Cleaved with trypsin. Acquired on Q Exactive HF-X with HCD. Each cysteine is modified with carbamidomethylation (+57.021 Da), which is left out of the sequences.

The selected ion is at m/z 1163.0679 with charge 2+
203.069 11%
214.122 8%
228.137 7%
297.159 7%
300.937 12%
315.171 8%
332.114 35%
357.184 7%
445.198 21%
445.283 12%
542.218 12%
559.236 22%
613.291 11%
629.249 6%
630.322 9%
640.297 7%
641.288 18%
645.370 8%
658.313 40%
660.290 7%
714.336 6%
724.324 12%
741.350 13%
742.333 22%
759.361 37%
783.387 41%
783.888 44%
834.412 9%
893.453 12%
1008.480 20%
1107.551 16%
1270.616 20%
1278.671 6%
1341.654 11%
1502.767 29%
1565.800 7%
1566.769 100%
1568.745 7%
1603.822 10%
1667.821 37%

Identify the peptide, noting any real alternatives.
* SDELNVTPQAYVDTM(ox)AEGIQK (prob. 99%)

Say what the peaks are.
1566.769 (y14) | 783.888 (y14 2+) | 658.313 (b6) | 759.361 (b7) | 1667.821 (y15) | 332.114 (b3) | 1502.767 (y14-CH4SO) | 742.333 (b7-NH3) | 445.198 (b4) | 1270.616 (y11) | 1008.480 (y9) | 641.288 (b6-NH3) | 1107.551 (y10) | 741.350 (b7-H2O) | 445.283 (y4) | 893.453 (y8) | 542.218 (b5-NH3) | 203.069 (b2) | 1341.654 (y12) | 1603.822 (y15-CH4SO) | 630.322 (a6) | 834.412 (y15 2+) | 315.171 (int(NVT)) | 645.370 (y6) | 214.122 (int(NV)) | 297.159 (int(PQA)) | 640.297 (b6-H2O) | 357.184 (int(ELN)) | 228.137 (int(LN))